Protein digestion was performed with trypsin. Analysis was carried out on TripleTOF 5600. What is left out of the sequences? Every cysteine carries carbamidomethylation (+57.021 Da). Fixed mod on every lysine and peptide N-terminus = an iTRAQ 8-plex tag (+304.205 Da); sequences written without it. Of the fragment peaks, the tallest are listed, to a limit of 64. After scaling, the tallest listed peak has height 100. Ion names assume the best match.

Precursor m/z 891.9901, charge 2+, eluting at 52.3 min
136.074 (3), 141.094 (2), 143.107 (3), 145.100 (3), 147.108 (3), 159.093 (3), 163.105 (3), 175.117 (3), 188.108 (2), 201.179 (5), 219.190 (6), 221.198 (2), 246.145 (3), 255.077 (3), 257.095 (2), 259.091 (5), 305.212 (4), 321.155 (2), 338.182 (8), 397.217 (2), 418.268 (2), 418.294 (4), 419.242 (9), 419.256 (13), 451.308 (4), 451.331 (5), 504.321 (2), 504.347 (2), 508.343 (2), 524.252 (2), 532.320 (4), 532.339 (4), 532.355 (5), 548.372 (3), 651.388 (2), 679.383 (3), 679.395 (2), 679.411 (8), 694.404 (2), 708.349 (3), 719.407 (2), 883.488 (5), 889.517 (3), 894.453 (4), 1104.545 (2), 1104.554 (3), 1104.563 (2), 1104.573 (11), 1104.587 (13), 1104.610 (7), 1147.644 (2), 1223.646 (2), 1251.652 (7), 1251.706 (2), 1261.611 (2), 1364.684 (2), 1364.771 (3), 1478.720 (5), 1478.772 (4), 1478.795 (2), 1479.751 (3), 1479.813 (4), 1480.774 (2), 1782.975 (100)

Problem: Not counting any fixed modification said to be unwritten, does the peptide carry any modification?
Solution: None.

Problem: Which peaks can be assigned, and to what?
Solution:
175.117,y1
338.182,y2
524.252,y4
894.453,y7
1104.587,y9
1251.652,y10
419.256,b1
532.339,b2
679.411,b3
321.155,y2-NH3
504.347,a2
883.488,precursor-NH3^2
1782.975,precursor
136.074,immonium Y
159.093,immonium W
305.212,tag ion

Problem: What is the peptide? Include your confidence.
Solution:
* NIFPIWALGEYR - very strong

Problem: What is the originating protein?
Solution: Terpene cyclase/mutase family member (Ahy_B05g074575, A0A444YZK2), residues 1117 to 1128 (shared; other genes: 6).

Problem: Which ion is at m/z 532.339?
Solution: You are looking at b2 at m/z 532.339, which corresponds to the first 2 residues (NI), charge 1+.